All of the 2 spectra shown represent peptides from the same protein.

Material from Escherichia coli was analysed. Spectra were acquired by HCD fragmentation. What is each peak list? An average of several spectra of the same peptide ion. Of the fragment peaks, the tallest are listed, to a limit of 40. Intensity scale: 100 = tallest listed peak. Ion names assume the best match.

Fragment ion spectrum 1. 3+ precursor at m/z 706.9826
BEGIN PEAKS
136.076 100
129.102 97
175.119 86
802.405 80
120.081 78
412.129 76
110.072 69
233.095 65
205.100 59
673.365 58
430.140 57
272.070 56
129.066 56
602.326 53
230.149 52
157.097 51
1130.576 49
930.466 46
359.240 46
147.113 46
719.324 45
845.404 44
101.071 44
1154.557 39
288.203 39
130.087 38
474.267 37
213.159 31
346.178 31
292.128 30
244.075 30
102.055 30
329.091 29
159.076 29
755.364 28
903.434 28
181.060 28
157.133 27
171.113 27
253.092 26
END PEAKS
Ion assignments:
m/z 175.119: y1
m/z 359.240: y3
m/z 474.267: y4
m/z 602.326: y5
m/z 673.365: y6
m/z 802.405: y7
m/z 930.466: y8
m/z 1130.576: y10
m/z 845.404: y14^2
m/z 272.070: b2
m/z 329.091: b3
m/z 430.140: b4
m/z 755.364: y13-NH3^2
m/z 412.129: b4-H2O
m/z 244.075: a2
m/z 159.076: internal GT
m/z 292.128: internal YQ
m/z 101.071: immonium Q
m/z 102.055: immonium E
m/z 110.072: immonium H
m/z 136.076: immonium Y
Rank 1: Q[Gln->pyro-Glu]C[Carbamidomethyl]GTYQMHSLQEAQDIAR (confident, 99%)

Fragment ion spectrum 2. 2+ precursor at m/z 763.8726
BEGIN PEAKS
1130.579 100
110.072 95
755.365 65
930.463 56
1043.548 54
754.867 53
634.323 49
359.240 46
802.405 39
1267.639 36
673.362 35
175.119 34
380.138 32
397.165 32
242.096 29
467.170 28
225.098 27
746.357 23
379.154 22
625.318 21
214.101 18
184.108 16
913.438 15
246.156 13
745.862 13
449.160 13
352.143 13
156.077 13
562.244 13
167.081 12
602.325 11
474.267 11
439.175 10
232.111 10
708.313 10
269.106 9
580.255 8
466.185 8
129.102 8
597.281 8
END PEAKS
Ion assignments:
m/z 175.119: y1
m/z 246.156: y2
m/z 359.240: y3
m/z 474.267: y4
m/z 602.325: y5
m/z 673.362: y6
m/z 802.405: y7
m/z 930.463: y8
m/z 1043.548: y9
m/z 1130.579: y10
m/z 1267.639: y11
m/z 634.323: y11^2
m/z 397.165: b3
m/z 597.281: b5
m/z 913.438: y8-NH3
m/z 625.318: y11-H2O^2
m/z 242.096: b2-H2O
m/z 379.154: b3-H2O
m/z 380.138: b3-NH3
m/z 466.185: b4-H2O
m/z 467.170: b4-NH3
m/z 580.255: b5-NH3
m/z 708.313: b6-NH3
m/z 232.111: a2
m/z 754.867: p-H2O^2
m/z 755.365: p-NH3^2
m/z 225.098: internal HS
m/z 269.106: internal MH
m/z 110.072: immonium H
Rank 1: QMHSLQEAQDIAR (confident, 99%)

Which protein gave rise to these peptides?
S-ribosylhomocysteine lyase (luxS, P45578).

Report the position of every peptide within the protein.
QCGTYQMHSLQEAQDIAR (127-144), QMHSLQEAQDIAR (132-144).

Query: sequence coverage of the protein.
Covered: 18 of 171 residues = 11%.